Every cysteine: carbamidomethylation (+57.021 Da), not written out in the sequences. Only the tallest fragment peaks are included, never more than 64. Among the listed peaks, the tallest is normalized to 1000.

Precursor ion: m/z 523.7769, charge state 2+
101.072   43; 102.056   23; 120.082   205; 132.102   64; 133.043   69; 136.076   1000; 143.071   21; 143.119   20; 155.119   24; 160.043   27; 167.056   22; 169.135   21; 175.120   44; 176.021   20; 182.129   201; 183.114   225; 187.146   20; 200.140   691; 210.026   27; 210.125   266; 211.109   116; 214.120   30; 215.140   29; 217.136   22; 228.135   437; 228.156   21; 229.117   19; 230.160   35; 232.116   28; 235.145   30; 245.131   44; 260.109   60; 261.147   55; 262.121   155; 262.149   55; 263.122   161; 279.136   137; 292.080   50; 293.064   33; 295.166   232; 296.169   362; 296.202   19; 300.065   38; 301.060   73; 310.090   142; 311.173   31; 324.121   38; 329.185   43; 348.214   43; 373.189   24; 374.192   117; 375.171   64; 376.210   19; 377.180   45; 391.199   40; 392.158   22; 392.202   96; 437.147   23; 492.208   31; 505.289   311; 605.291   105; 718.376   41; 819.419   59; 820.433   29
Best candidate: LNTIIDSDR (very high)
PTMs: none
Molecular formula: C43H75N13O17
Calculated mass: 1045.5404 Da
Error: -1.1 ppm
Cleavages seen: 6 of 8
Protein's organism: Marchantia polymorpha
Precursor neutral mass: 1045.539 Da
Stretches of unproven order: L1-N2, S7-D8
Identified fragments:
y1 175.120
y3 377.180
y4 492.208
y5 605.291
y6 718.376
y7 819.419
b2 228.135
b3 329.185
b2-H2O 210.125
b2-NH3 211.109
b3-H2O 311.173
a2 200.140

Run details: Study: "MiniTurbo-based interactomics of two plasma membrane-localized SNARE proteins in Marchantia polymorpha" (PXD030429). Species of origin: Marchantia polymorpha. The digesting enzyme was trypsin. How were the spectra acquired? On Q Exactive, using HCD.